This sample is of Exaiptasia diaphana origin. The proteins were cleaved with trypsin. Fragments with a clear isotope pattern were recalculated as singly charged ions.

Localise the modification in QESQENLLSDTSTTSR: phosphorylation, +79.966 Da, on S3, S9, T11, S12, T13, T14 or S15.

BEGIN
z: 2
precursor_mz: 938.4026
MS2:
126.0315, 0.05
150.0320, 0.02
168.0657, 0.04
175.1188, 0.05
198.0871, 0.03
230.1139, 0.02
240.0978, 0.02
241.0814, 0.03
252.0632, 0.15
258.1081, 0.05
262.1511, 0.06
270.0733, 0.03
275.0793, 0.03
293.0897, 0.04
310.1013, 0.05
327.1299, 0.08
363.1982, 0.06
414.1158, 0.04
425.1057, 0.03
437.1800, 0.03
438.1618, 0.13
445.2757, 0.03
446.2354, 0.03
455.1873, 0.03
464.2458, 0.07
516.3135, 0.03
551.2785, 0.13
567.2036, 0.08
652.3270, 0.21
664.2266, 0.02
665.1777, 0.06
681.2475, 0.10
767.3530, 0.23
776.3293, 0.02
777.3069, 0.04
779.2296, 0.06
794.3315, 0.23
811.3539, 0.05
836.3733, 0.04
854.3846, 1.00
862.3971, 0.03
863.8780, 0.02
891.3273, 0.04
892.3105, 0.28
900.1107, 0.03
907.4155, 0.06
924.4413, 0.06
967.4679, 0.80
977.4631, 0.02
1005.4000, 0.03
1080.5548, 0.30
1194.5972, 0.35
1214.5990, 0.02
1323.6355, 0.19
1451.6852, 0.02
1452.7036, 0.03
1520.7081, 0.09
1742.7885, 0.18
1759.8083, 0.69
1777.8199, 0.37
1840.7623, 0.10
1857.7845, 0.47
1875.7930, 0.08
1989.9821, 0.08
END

The fragment evidence, y8 at 854.3846, y9 at 967.4679 and y11 at 1194.5972, agrees with S3 but not with S9. The ions y8 at 854.3846, y9 at 967.4679 and y11 at 1194.5972 fit S3 and not T11. S3 accounts for y8 at 854.3846, y9 at 967.4679 and y11 at 1194.5972, which S12 cannot do. QES(ph)QENLLSDTSTTSR, modified at S3.

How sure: almost certain, 99%
Assigned peaks: 854.3846 [y8], 967.4679 [y9], 1194.5972 [y11], 1080.5548 [y10], 892.3105 [b7-NH3], 767.3530 [y7], 652.3270 [y6], 1323.6355 [y12], 551.2785 [y5], 1520.7081 [y14-H3PO4], 1875.7930 [precursor], 327.1299 [b3-H3PO4], 464.2458 [y4], 779.2296 [b6-NH3], 924.4413 [b8-H3PO4], 262.1511 [y2], 665.1777 [b5-NH3], 363.1982 [y3], 175.1188 [y1], 258.1081 [b2], 811.3539 [b7-H3PO4], 836.3733 [y8-H2O], 891.3273 [b7-H2O], 425.1057 [b3], 455.1873 [b4-H3PO4], 446.2354 [y4-H2O], 1452.7036 [y13 isotope], 1005.4000 [b8-NH3], 241.0814 [b2-NH3], 240.0978 [b2-H2O], 1451.6852 [y13], 230.1139 [a2]